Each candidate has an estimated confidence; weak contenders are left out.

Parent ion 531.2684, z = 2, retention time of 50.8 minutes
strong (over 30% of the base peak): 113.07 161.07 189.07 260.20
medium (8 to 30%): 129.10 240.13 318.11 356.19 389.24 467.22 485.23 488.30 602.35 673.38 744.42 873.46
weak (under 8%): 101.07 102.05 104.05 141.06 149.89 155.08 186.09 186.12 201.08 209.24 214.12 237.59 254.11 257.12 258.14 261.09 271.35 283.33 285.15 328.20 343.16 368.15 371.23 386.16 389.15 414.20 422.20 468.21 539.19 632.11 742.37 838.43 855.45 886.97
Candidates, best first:
1) GMQ[Deamidated]AANVEKL, probability 99%
Mods: deamidation on Q3
Mass error: -0.0 ppm
Share of listed intensity explained: 64%
Organism: Blautia producta
Observed mass: 1060.522 Da
Identified fragments:
102.05  immonium E
104.05  immonium M
161.07  a2
186.09  AN internal
186.12  NV-28 internal
189.07  b2
201.08  Q[Deamidated]A internal
214.12  NV internal
240.13  EK-18 internal
257.12  AAN internal
258.14  EK internal
260.20  y2
285.15  ANV internal
318.11  b3
343.16  NVE internal
356.19  AANV internal
371.23  y3-18
386.16  Q[Deamidated]AAN internal
389.15  b4
389.24  y3
414.20  ANVE internal
488.30  y4
602.35  y5
673.38  y6
744.42  y7
855.45  y8-18
873.46  y8

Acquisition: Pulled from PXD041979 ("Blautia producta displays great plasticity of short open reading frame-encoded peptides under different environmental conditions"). Source organism: Blautia producta ATCC 27340 = DSM 2950. The sample: strain: DSM 2950; genome: CP039126; material: cells; time: exponential phase; medium: YCFA; extract: low-molecular-weight fraction, basic depletion (ACN/TEAB). The proteins were cleaved with trypsin. Which fragmentation method? HCD.